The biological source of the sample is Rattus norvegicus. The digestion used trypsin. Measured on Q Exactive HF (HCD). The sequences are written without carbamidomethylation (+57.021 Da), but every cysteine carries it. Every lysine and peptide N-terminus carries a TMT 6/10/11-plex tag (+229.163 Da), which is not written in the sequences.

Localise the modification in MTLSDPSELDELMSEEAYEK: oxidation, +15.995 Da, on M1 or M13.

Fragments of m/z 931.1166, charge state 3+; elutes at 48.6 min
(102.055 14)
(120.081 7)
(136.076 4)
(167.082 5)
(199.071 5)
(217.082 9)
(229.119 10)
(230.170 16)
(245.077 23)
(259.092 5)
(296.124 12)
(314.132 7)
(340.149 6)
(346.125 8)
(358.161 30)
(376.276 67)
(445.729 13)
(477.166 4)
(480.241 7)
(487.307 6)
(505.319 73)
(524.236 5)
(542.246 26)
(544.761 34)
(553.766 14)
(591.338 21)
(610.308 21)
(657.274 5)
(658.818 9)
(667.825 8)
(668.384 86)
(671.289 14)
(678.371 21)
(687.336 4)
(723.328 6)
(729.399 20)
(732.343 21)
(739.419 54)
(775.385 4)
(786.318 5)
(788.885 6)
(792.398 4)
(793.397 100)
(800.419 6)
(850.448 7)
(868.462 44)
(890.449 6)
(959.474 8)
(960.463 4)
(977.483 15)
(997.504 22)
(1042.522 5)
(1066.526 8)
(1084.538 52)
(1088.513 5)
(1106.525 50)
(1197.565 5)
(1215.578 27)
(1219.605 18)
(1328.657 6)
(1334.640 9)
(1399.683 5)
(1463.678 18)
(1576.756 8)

The modification lies on M1, hence M(ox)TLSDPSELDELMSEEAYEK. M1 accounts for b5 at 793.397, b8 at 1106.525 and y8 at 1215.578, which M13 cannot do.

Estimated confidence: 99%
Labelled peaks: 376.276 y1 +K, 505.319 y2 +E, 668.384 y3 +Y, 739.419 y4 +A, 868.462 y5 +E, 997.504 y6 +E, 1084.538 y7 +S, 1215.578 y8 +M, 1328.657 y9 +L, 591.338 b3 +M(ox)TL, 678.371 b4 +S, 793.397 b5 +D, 890.449 b6 +P, 977.483 b7 +S, 1106.525 b8 +E, 1219.605 b9 +L, 1334.640 b10 +D, 1463.678 b11 +E, 1576.756 b12 +L, 487.307 y2-H2O, 850.448 y5-H2O, 1066.526 y7-H2O, 1197.565 y8-H2O, 729.399 b5-CH4SO, 775.385 b5-H2O, 959.474 b7-H2O, 1042.522 b8-CH4SO, 1088.513 b8-H2O, 1399.683 b11-CH4SO, 199.071 int SE-H2O, 217.082 int SE, 229.119 int LD, 245.077 int DE, 259.092 int EE, 296.124 int PSE-H2O, 314.132 int PSE, 340.149 int ELD-H2O, 346.125 int SEE, 358.161 int ELD, 477.166 int MSEE, 542.246 int PSELD, 671.289 int PSELDE, 102.055 Imm-E, 136.076 Imm-Y, 230.170 intact tag